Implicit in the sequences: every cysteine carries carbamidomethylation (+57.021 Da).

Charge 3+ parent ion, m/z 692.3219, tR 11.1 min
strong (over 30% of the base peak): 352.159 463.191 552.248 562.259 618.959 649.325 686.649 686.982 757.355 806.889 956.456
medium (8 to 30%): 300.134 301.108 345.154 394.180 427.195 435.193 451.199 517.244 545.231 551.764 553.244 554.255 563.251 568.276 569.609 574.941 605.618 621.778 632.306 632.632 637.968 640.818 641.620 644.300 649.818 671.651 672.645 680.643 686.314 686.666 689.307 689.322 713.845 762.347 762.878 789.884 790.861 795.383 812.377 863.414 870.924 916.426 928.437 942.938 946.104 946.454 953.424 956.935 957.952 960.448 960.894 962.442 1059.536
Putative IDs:
1. YGNQVSEHTLGTVHTHSAH | 99%
Mods: none
Theoretical neutral mass: 2073.9617 Da
Precursor mass error: -8.6 ppm
Species: Homo sapiens
Measured neutral mass: 2073.944 Da
Order taken from the database: H8-T9, G11-T12, H16-A18
Assignments: y6++ (345.154) | a4 (435.193) | y4 (451.199) | b4 (463.191) | b5-NH3 (545.231) | y5 (552.248) | b5 (562.259) | y17+++ (618.959) | y18+++ (637.968) | b12++ (644.300) | y12++ (649.325) | p-H2O+++ (686.314) | p-NH3+++ (686.649) | p-NH3+++ M+1 (686.982) | y6 (689.307) | y13++ (713.845) | y14++ (757.355) | b14++ (762.347) | y15++ (806.889) | y16++ (870.924) | b17-NH3++ (916.426) | y9-H2O (928.437) | y9 (946.454) | y18++ (956.456) | b18++ (960.448) | y10 (1059.536)

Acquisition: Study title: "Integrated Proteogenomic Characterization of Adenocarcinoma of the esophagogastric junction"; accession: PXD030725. This one is from Homo sapiens. Experimental condition: material: esophagogastric junction tissue. The enzyme used for digestion was trypsin. The peptides were measured on autoflex.